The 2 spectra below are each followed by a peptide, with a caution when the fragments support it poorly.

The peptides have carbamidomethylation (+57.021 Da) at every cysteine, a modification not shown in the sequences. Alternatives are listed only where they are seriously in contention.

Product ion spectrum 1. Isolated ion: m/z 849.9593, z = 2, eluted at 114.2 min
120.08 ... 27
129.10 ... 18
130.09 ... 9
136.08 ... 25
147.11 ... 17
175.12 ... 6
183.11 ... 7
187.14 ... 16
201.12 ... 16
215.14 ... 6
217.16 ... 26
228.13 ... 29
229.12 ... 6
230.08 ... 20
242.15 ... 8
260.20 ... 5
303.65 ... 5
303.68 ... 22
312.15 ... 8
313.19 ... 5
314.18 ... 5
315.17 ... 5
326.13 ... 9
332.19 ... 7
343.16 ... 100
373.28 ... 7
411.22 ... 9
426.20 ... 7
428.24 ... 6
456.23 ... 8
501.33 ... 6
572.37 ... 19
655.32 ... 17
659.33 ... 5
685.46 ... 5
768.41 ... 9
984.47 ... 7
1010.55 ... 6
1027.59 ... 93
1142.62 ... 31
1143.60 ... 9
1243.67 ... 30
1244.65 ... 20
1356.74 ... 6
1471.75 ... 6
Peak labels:
129.10 y(1)-H2O
130.09 y(1)-NH3
147.11 y(1)
187.14 internal-LT-CO
201.12 internal-DL-CO
215.14 internal-LT
228.13 b(2)
229.12 internal-DL
230.08 internal-ND
242.15 internal-QL
260.20 y(2)
313.19 internal-LAQ
315.17 a(3)
326.13 b(3)-NH3
343.16 b(3)
373.28 y(3)
428.24 a(4)
456.23 b(4)
501.33 y(4)
572.37 y(5)
655.32 internal-PNMLAQ
685.46 y(6)
1010.55 y(9)-NH3
1027.59 y(9)
1142.62 y(10)
1243.67 y(11)
1356.74 y(12)
1471.75 y(13)
Candidate sequences:
1) INDLTDPNMLAQLLK | 75%
2) another sequence or form | 25%
Precursor neutral mass: 1697.904 Da

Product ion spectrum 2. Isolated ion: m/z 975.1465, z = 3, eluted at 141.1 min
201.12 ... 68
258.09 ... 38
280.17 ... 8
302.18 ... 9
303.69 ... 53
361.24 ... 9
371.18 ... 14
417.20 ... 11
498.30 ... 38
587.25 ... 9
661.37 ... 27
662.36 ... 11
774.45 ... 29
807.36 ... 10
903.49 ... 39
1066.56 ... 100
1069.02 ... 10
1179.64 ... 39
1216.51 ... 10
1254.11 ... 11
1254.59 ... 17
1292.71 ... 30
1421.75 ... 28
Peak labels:
201.12 b(2)
258.09 internal-PC
302.18 b(3)
361.24 y(3)
371.18 internal-PCL
417.20 b(4)
498.30 y(4)
661.37 y(5)
774.45 y(6)
903.49 y(7)
1066.56 y(8)
1069.02 y(17)++
1179.64 y(9)
1254.11 y(20)++
1292.71 y(10)
1421.75 y(11)
Candidate sequences:
1) SITDPCLGWENTQQ(deam)LIYEIYHTLK | 55%
2) SITDPCLGWEN(deam)TQQLIYEIYHTLK | 20%
3) SITDPCLGWENTQ(deam)QLIYEIYHTLK | 10%
4) SITDPCLGWENTQQLIYEIYHTLK picked at isotope +1 | 10%
Species: Streptococcus mutans | Precursor neutral mass: 2922.418 Da

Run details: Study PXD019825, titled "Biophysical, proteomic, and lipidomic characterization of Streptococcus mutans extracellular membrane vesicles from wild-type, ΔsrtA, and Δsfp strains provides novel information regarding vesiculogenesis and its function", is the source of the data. This one is from Streptococcus mutans serotype C. Sample conditions: material: cytoplasmic membrane; medium: Terleckyj defined medium; genotype: wild type. Proteolytic enzyme: trypsin. Instrument for these spectra: Q Exactive HF.